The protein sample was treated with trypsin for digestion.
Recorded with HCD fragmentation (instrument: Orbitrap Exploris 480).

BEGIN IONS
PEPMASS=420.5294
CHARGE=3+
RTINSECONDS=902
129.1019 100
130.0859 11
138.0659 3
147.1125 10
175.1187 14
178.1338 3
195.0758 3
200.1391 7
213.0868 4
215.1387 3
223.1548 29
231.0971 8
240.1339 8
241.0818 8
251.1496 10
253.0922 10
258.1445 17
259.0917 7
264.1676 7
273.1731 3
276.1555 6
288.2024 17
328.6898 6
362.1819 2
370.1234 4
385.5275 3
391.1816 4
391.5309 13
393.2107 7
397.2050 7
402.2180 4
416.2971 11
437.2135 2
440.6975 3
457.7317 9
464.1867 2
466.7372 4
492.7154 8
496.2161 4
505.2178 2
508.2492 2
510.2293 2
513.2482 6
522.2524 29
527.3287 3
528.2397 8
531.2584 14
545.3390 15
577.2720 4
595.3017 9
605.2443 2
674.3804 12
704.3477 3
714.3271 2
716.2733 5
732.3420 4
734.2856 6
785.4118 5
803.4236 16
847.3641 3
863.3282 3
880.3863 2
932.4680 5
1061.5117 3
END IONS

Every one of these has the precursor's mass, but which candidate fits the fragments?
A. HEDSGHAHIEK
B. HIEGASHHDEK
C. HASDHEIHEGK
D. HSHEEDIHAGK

B, i.e. HIEGASHHDEK.

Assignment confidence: 99%
Fragment matches:
147.1125 y_1
276.1555 y_2
391.1816 y_3
528.2397 y_4
880.3863 y_8
440.6975 y_8(2+)
505.2178 y_9(2+)
251.1496 b_2
437.2135 b_4
508.2492 b_5
732.3420 b_7
492.7154 b_9(2+)
129.1019 y_1-H2O
130.0859 y_1-NH3
258.1445 y_2-H2O
510.2293 y_4-H2O
496.2161 y_9-H2O(2+)
362.1819 b_3-H2O
577.2720 b_6-H2O
714.3271 b_7-H2O
223.1548 a_2
704.3477 a_7